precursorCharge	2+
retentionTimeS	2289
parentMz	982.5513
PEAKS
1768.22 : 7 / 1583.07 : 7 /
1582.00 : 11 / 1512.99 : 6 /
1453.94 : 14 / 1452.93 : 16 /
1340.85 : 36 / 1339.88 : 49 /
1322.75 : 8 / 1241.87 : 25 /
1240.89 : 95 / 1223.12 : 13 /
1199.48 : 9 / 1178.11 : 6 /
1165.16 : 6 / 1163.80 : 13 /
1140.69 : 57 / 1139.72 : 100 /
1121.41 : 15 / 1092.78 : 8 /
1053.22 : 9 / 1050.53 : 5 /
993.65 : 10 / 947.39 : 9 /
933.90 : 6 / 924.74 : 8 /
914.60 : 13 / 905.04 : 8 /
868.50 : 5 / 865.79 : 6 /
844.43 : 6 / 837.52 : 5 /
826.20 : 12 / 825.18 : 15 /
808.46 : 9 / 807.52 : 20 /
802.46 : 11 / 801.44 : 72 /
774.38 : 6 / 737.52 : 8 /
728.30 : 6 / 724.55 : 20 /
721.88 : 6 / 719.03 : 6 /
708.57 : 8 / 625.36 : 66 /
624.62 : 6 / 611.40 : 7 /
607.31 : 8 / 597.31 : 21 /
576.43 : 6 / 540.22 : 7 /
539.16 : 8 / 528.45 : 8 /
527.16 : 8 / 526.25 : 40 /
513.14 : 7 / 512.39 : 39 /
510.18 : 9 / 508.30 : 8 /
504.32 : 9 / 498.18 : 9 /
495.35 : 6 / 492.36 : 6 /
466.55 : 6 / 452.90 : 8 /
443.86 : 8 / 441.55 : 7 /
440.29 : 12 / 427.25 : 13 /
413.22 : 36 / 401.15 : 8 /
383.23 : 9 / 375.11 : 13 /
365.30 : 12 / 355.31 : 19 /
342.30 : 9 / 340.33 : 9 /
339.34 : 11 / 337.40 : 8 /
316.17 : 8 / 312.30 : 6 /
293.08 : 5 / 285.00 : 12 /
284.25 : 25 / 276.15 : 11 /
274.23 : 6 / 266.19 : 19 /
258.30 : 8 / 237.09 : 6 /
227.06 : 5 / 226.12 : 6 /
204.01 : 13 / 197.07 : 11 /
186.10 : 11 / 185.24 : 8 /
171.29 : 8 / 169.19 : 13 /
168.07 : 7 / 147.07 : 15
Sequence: VPSVEIVTPQLPTVEVEK (prob. 0.99)
Chemical formula: C89H150N20O29
Calculated mass: 1963.0878 Da
Bonds covered: 12 of 17
Measured neutral mass: 1963.088 Da
Order not fixed by the main ion series: V1-P2, P9-Q10, P12-V14, E15-V16
Ion assignments: [(147.07, "y1"), (276.15, "y2"), (504.32, "y4"), (801.44, "y7"), (914.60, "y8"), (1139.72, "y10"), (1240.89, "y11"), (1339.88, "y12"), (1452.93, "y13"), (1582.00, "y14"), (197.07, "b2"), (284.25, "b3"), (383.23, "b4"), (512.39, "b5"), (625.36, "b6"), (724.55, "b7"), (1050.53, "b10"), (1163.80, "b11"), (258.30, "y2-H2O"), (1322.75, "y12-NH3"), (266.19, "b3-H2O"), (365.30, "b4-H2O"), (495.35, "b5-NH3"), (807.52, "b8-H2O"), (169.19, "a2"), (355.31, "a4"), (802.46, "y7 iso1"), (808.46, "b8-H2O iso1"), (1140.69, "y10 iso1"), (1241.87, "y11 iso1"), (1340.85, "y12 iso1"), (1453.94, "y13 iso1"), (1583.07, "y14 iso1")]

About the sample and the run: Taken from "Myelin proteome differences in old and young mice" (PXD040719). Derived from Mus musculus. Sample conditions: strain: C57BL/6J; material: sciatic nerve myelin fraction (pooled nerves); extract: myelin isolated by sucrose gradient ultracentrifugation. The digesting enzyme was trypsin. For these measurements the instrument was Orbitrap Fusion Lumos and fragmentation was done by HCD. Fragments were measured at unit resolution, so match them within 0.5 m/z.